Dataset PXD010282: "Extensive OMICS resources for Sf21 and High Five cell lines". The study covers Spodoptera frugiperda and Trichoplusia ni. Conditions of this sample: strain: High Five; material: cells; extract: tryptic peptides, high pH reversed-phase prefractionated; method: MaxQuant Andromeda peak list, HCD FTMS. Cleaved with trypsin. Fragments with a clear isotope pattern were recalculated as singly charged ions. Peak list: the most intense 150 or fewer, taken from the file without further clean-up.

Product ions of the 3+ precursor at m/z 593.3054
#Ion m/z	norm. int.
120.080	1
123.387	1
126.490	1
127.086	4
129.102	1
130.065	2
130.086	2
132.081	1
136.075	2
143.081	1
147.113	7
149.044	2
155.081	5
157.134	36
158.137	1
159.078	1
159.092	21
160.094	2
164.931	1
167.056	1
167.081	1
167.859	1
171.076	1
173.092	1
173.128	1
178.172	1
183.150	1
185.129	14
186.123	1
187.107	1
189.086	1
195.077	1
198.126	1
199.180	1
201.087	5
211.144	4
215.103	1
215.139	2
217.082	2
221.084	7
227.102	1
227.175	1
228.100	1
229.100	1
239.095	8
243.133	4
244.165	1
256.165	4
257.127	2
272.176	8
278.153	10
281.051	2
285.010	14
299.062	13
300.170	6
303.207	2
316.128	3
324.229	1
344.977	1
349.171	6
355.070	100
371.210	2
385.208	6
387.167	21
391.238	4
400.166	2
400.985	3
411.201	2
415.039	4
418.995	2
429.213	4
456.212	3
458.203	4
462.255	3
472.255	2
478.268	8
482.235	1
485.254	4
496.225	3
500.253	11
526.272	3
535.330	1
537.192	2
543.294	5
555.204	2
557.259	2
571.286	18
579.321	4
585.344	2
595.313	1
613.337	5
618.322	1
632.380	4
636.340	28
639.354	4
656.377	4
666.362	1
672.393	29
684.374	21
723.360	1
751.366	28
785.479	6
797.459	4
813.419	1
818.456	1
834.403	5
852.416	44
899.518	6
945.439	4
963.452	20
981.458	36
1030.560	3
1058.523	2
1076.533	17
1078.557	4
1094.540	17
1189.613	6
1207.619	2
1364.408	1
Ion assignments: 852.416 [y8]; 157.134 [a2]; 981.458 [y9]; 636.340 [y6]; 751.366 [y7]; 684.374 [b6]; 387.167 [int. AEW]; 159.092 [immonium W]; 963.452 [y9-18]; 571.286 [b5]; 1094.540 [y10]; 1076.533 [y10-18]; 185.129 [b2]; 500.253 [int. IAEW]; 278.153 [y2]; 478.268 [y4]; 272.176 [int. WL-28]; 147.113 [y1]; 385.208 [b4]; 1189.613 [y11-18]; 300.170 [int. WL]; 834.403 [y8-18]; 201.087 [int. AE]; 543.294 [a5]; 797.459 [b7]; 391.238 [y3]; 243.133 [int. LE]; 429.213 [int. EWL]; 256.165 [b3]; 656.377 [a6]; 579.321 [y5]; 316.128 [int. EW]; 215.139 [int. LE-28]; 130.086 [y1-17]; 217.082 [int. TD]; 1207.619 [y11]; 411.201 [int. EWL-18]; 160.094 [immonium W 13C]; 158.137 [a2 13C]; 189.086 [int. TS]; 618.322 [y6-18]; 666.362 [b6-18]; 129.102 [y1-18]; 199.180 [int. LL-28]; 227.175 [int. LL]; 595.313 [y11-18^2]; 173.092 [int. AE-28]; 159.078 [int. GT]; 171.076 [int. TS-18]
Possible identities: {"AIAEWLLETDGTSLMK": 0.99}
Molecular formula: C79H128N18O26S | Mass error: -1.4 ppm | Intensity explained: 59% | Cleavages seen: 14 of 15